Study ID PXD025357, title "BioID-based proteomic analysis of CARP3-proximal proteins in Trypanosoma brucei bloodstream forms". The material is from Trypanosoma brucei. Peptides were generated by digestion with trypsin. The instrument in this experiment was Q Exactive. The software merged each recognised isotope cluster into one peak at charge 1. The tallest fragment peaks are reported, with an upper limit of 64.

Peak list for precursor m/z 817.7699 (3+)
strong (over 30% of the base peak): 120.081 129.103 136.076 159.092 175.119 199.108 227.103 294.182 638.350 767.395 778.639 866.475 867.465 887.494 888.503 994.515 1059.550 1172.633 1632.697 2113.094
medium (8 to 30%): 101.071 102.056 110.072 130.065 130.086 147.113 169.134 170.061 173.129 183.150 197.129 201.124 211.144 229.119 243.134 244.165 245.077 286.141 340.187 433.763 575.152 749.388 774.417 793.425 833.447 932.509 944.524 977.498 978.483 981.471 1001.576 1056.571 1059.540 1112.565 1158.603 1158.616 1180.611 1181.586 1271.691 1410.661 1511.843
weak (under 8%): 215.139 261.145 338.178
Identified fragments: 101.07: immonium Q, 102.06: immonium E, 110.07: immonium H, 120.08: immonium F, 129.10: y1-18, 130.09: y1-17, 147.11: y1, 159.09: immonium W, 173.13: internal-SI-28, 183.15: a2, 197.13: internal-LT-18, 199.11: internal-PE-28, 201.12: internal-SI, 211.14: b2, 215.14: internal-LT, 227.10: internal-PE, 229.12: internal-ID, 286.14: internal-GID, 294.18: y2, 340.19: b3, 638.35: y6, 749.39: y7-18, 767.40: y7, 793.43: b14^2+, 866.48: y8, 887.49: b8, 944.52: b9, 977.50: y9-17, 994.52: y9, 1056.57: y19^2+, 1112.57: y20-17^2+, 1172.63: b11, 1180.61: y10, 1271.69: b12
Candidate peptides:
* IPEPLTHVGIDVWQVESGSIFK 99%
Chemical formula: C114H175N27O33
Theoretical neutral mass: 2450.2846 Da
Share of listed intensity explained: 60%
Bond coverage: 12 of 21